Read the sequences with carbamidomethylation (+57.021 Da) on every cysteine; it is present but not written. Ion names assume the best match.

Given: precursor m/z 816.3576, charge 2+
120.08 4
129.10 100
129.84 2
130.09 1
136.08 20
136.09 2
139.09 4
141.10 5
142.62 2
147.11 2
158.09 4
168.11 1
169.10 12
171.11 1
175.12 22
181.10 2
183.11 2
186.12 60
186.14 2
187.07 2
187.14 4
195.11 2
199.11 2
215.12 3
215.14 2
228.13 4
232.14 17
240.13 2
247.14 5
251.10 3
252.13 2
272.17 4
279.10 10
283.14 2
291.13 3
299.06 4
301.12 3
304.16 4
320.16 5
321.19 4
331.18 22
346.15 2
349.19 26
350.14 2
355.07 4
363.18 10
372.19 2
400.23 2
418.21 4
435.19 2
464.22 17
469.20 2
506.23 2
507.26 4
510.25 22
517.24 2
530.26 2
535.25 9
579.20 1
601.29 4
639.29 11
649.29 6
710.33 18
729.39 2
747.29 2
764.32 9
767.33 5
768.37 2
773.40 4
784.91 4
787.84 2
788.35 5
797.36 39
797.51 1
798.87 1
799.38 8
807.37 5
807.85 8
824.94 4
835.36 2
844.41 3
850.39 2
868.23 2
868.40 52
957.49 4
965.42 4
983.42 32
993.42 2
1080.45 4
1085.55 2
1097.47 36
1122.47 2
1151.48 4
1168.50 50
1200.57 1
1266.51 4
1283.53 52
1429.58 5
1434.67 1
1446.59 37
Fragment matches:
120.08  immonium F
136.08  immonium Y
158.09  y1-NH3
168.11  b2-H2O
169.10  b2-NH3
175.12  y1
186.12  b2
187.07  int(DA)
215.12  y2-NH3
232.14  y2
251.10  int(YD-CO)
279.10  int(YD)
301.12  int(DAN)
321.19  a3
331.18  b3-H2O
346.15  y3-NH3
349.19  b3
350.14  int(YDA)
363.18  y3
435.19  int(SAEF)
464.22  b4
507.26  a5
510.25  y4
517.24  b5-H2O
535.25  b5
639.29  y5
649.29  b6
710.33  y6
747.29  b7-NH3
764.32  b7
787.84  y14²⁺
797.36  y7
807.37  a8
807.85  prec-NH3²⁺
835.36  b8
850.39  y8-H2O
868.40  y8
965.42  y9-H2O
983.42  y9
993.42  b10
1080.45  y10-NH3
1097.47  y10
1122.47  b11
1151.48  y11-NH3
1168.50  y11
1266.51  y12-NH3
1283.53  y12
1429.58  y13-NH3
1446.59  y13
Sequence: GKYDANDASAEFMGR
Probability: 0.99
Alternatives: none
Mods: none; Elemental formula: C68H102N20O25S; Share of listed intensity explained: 74%; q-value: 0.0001; Measured neutral mass: 1630.701 Da

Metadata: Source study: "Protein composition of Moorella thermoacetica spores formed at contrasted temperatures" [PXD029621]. The biological material was derived from Moorella thermoacetica ATCC 39073. The sample: strain: ATCC 39073; material: spores; treatment: sporulation at 55 °C; medium: meat liver agar; extract: total spore protein extract. Digested with trypsin. Fragmentation: HCD; instrument: Exactive Plus.